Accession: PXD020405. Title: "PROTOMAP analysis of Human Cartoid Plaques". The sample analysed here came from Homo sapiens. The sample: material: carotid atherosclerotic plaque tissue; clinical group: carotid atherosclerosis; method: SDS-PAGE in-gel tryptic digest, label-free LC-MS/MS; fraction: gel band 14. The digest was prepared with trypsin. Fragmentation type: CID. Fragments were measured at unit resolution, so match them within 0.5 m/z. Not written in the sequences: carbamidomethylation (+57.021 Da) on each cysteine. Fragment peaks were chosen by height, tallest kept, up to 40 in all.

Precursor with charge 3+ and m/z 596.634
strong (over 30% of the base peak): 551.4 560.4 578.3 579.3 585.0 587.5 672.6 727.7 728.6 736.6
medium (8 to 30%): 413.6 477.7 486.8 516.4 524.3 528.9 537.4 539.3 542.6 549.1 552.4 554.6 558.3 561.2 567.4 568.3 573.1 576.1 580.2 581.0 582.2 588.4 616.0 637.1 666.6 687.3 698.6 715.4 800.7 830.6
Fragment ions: 587.5 -> y5+, 672.6 -> y11++, 736.6 -> y12++, 551.4 -> y9++, 588.4 -> y5+ isotope, 616.0 -> y10++, 516.4 -> y4+, 558.3 -> b4+, 715.4 -> y6+, 687.3 -> b5+, 800.7 -> y13++, 486.8 -> y8++, 637.1 -> b10++, 537.4 -> b8++
Best hit: (fo)-CKQLEEEQQALQKK
Confidence in the match: 0.80
Alternative assignments: CK(fo)QLEEEQQALQKK, probability 0.05
Too few site-determining ions to place the modification firmly.
Source protein: Tropomyosin beta chain (TPM2, P07951) | Protein positions: 36-49 | Protein's organism: Homo sapiens | Observed mass: 1786.880 Da